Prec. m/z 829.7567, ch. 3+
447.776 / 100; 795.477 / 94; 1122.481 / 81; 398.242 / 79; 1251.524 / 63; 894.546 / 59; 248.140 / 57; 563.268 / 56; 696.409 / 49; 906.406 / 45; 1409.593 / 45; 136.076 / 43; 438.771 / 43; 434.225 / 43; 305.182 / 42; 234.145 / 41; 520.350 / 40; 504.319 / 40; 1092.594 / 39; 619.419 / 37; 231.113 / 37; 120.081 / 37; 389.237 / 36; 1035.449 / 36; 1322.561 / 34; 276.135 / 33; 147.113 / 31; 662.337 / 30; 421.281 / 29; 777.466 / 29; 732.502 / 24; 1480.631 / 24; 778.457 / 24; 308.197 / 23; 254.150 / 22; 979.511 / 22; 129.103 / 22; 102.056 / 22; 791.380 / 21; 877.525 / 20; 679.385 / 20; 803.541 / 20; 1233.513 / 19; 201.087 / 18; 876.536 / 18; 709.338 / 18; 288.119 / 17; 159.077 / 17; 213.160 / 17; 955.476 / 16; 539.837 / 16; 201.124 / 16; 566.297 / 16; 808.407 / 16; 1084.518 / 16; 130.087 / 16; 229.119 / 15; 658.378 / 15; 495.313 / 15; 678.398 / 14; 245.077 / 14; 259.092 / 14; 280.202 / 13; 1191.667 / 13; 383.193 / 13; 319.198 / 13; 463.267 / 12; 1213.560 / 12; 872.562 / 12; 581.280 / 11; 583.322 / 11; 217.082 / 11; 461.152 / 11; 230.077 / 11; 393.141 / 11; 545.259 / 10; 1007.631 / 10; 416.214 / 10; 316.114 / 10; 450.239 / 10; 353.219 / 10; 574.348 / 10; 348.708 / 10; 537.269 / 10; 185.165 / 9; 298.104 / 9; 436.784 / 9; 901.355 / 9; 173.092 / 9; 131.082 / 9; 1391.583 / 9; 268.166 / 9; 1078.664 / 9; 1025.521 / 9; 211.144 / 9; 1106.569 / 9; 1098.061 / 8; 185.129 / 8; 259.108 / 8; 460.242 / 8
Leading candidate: QFPPILVVLASAESEDEVEEASK - 0.99
Formula: C110H175N25O40; Monoisotopic mass: 2486.2428 Da; Intensity explained: 65%; Measured neutral mass: 2486.248 Da; Residues whose order the peaks leave open: Q1-F2, P3-I5
Annotated peaks: immonium E at 102.056, immonium F at 120.081, y1-H2O at 129.103, y1-NH3 at 130.087, internal-AS-CO at 131.082, y1 at 147.113, internal-AS at 159.077, internal-AE-CO at 173.092, internal-LA at 185.129, internal-LV-CO at 185.165, internal-AE at 201.087, internal-EV-CO at 201.124, internal-PI at 211.144, internal-LV at 213.160, internal-ES at 217.082, internal-EV at 229.119, y2 at 234.145, internal-ED at 245.077, a2 at 248.140, internal-EE at 259.092, b2-NH3 at 259.108, b2 at 276.135, internal-SAE at 288.119, y3 at 305.182, internal-PPI at 308.197, y4-H2O at 416.214, internal-PPIL at 421.281, y4 at 434.225, internal-ESED at 461.152, internal-PPILV at 520.350, y5-H2O at 545.259, y5 at 563.268, b5-NH3 at 566.297, b5 at 583.322, internal-PPILVV at 619.419, y6 at 662.337, b6-H2O at 678.398, b6-NH3 at 679.385, b6 at 696.409, b7-H2O at 777.466, b7-NH3 at 778.457, y7 at 791.380, b7 at 795.477, b8-H2O at 876.536, b8-NH3 at 877.525, b8 at 894.546, y8 at 906.406, b9 at 1007.631, y9 at 1035.449, b10 at 1078.664, y21-NH3 2+ at 1098.061, y21 2+ at 1106.569, y10 at 1122.481, y11-H2O at 1233.513, y11 at 1251.524, y12 at 1322.561, y13-H2O at 1391.583, y13 at 1409.593, y14 at 1480.631

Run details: Species sampled: Homo sapiens. Experimental condition: material: bladder tissue; method: LC-MS/MS, Q Exactive HF. The protease here was trypsin. Fragmented using HCD.